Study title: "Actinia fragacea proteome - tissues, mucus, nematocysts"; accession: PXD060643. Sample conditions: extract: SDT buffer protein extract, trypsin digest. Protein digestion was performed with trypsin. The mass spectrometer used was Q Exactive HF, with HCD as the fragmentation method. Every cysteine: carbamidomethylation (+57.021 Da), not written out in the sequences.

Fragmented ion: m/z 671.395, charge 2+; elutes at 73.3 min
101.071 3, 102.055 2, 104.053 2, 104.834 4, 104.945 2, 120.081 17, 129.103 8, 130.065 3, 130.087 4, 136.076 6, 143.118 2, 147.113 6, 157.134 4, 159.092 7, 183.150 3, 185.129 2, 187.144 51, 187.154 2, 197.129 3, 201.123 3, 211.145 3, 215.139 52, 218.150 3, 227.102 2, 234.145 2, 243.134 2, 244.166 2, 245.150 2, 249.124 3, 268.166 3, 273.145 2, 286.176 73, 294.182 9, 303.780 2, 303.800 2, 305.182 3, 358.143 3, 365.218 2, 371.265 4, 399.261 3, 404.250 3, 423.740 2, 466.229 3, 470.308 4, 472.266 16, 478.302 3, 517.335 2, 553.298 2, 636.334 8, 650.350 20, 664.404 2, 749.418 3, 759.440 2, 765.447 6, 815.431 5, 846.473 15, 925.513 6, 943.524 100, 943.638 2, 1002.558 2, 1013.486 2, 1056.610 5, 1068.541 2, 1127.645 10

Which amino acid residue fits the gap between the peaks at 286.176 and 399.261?
A difference of 113.085 is observed; it matches leucine or isoleucine (L/I), residue mass 113.084.

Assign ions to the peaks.
147.113,y1
294.182,y2
466.229,y4
636.334,y6
749.418,y7
846.473,y8
423.740,y8(2+)
943.524,y9
472.266,y9(2+)
1056.610,y10
1127.645,y11
215.139,b2
286.176,b3
399.261,b4
129.103,y1-H2O
130.087,y1-NH3
925.513,y9-H2O
197.129,b2-H2O
268.166,b3-H2O
478.302,b5-H2O
187.144,a2
371.265,a4
157.134,internal-IA-CO
183.150,internal-LP-CO
185.129,internal-IA
211.145,internal-LP
365.218,internal-PPIG
553.298,internal-PIGLGD
120.081,imm F

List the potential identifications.
TIALPPIGLGDFK
How sure: very strong, 99%
Also possible: none found